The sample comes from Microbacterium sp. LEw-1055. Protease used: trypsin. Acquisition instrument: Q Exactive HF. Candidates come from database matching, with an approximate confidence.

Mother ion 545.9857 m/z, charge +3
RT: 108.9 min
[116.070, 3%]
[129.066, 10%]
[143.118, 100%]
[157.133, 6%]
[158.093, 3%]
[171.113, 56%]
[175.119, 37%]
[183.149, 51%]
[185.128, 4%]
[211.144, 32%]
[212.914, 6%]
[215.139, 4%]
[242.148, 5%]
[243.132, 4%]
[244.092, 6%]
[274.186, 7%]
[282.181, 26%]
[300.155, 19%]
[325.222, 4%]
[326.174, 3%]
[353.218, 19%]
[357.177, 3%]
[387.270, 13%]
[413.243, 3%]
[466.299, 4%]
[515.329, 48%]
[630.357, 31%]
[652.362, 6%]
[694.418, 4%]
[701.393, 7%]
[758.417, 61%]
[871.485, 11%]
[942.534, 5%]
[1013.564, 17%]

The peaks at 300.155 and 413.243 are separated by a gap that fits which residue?
Observed difference: 113.088. Matching residue: leucine or isoleucine (L/I). Residue mass: 113.084.

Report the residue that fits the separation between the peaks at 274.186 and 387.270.
The peaks are 113.084 apart, matching leucine or isoleucine (L/I) with residue mass 113.084.

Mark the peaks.
175.119 y1
274.186 y2
387.270 y3
515.329 y5
630.357 y6
701.393 y7
758.417 y8
942.534 y10
1013.564 y11
171.113 b2
300.155 b3
413.243 b4
694.418 b7
158.093 y1-NH3
143.118 a2
129.066 internal GA
157.133 internal IA-CO
183.149 internal LP-CO
185.128 internal IA
211.144 internal LP
215.139 internal LE-CO
242.148 internal ALG
243.132 internal LE
244.092 internal GAD
282.181 internal PIA
353.218 internal PIAA
357.177 internal LGAD
466.299 internal PIAAL

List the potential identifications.
GLELPIAALGADGALVR
Match confidence: 99%
Lower-ranked matches: none

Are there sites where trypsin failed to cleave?
Missed sites: 0.